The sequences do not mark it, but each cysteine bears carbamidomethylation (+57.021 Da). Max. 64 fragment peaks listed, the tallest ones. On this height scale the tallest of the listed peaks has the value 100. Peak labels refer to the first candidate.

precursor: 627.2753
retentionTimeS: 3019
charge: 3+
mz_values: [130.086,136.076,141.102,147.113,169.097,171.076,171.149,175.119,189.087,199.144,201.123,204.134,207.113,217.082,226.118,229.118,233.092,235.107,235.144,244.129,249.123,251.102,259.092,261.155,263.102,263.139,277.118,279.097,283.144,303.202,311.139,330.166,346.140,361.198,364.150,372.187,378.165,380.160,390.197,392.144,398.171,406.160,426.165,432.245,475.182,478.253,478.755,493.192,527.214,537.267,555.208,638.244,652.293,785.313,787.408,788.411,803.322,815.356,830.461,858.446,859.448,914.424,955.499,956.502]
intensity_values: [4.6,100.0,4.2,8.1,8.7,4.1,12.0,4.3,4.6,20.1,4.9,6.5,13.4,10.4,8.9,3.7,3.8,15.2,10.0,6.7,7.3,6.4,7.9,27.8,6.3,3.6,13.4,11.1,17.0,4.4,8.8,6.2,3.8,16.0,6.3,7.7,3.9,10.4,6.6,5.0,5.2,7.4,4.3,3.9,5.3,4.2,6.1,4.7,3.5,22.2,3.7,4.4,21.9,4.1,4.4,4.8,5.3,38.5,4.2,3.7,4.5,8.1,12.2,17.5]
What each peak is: 147.113 (y(1)); 261.155 (y(2)); 390.197 (y(3)); 537.267 (y(4)); 652.293 (y(5)); 815.356 (y(6)); 914.424 (y(7)); 311.139 (b(2)); 398.171 (b(3)); 803.322 (b(6)); 130.086 (y(1)-NH3); 244.129 (y(2)-NH3); 372.187 (y(3)-H2O); 380.160 (b(3)-H2O); 785.313 (b(6)-H2O); 283.144 (a(2)); 207.113 (int(SF-CO)); 233.092 (int(YS-H2O)); 235.107 (int(SF)); 235.144 (int(YV-CO)); 249.123 (int(FE-CO)); 251.102 (int(YS)); 259.092 (int(EE)); 263.102 (int(DF)); 263.139 (int(YV)); 277.118 (int(FE)); 279.097 (int(YD)); 346.140 (int(SFE-H2O)); 364.150 (int(SFE)); 378.165 (int(VYD)); 392.144 (int(DFE)); 406.160 (int(FEE)); 426.165 (int(YDF)); 493.192 (int(SFEE)); 527.214 (int(YSFE)); 555.208 (int(YDFE)); 136.076 (imm. Y)
Possible sequences: {"FYSFEEYVYDFENK": 0.99}
PTMs: none; Formula: C91H114N16O28; Mass error: +2.8 ppm; Explained intensity: 70%; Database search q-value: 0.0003; Organism: Acetivibrio thermocellus; Measured neutral mass: 1878.804 Da; Residues the ladder does not order: F1-Y2, F4-E6

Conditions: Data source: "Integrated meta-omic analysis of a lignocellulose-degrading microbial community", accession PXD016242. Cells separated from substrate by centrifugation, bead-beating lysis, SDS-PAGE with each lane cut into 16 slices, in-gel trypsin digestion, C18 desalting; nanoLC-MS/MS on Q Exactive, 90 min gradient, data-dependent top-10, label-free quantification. Conditions of this sample: organism: SEM1b microbial consortium (Ruminiclostridium thermocellum, Coprothermobacter proteolyticus, Methanothermobacter thermautotrophicus and others); material: cells from culture; medium: spruce cellulose medium; time: 13 h. For digestion, trypsin was used. The instrument in this experiment was Q Exactive; ions were fragmented by HCD.